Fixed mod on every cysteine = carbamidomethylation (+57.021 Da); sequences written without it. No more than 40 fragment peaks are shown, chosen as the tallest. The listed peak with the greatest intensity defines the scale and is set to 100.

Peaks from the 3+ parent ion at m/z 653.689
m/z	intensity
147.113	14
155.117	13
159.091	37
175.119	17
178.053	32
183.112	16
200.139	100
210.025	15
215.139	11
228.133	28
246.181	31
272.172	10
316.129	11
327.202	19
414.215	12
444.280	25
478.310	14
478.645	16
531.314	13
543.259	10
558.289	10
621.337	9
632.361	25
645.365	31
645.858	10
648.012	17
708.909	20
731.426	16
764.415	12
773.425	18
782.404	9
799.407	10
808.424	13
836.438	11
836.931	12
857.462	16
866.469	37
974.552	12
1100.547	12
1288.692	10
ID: NLWEKQSVDKVTSPTKV
Probability: 0.99
Elemental formula: C87H143N23O28 | Cleavages seen: 12 of 16 | Observed mass: 1958.045 Da | Stretches of unproven order: N1-L2, S7-V8, P14-T15, K16-V17
Fragment matches: 200.139 is a2 | 866.469 is y15(2+) | 159.091 is imm(W) | 246.181 is y2 | 228.133 is b2 | 444.280 is y4 | 632.361 is y6 | 708.909 is y13(2+) | 327.202 is int(PTK) | 773.425 is y14(2+) | 648.012 is prec-NH3(3+) | 857.462 is y15-H2O(2+) | 731.426 is y7 | 531.314 is y5 | 1100.547 is b9 | 974.552 is y9 | 414.215 is b3 | 764.415 is y14-H2O(2+) | 316.129 is int(WE) | 1288.692 is y12 | 543.259 is b4 | 799.407 is b6

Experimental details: Organisms in this study: Homo sapiens and Mus musculus. Proteins were digested with trypsin. Note that the instrument was Q Exactive.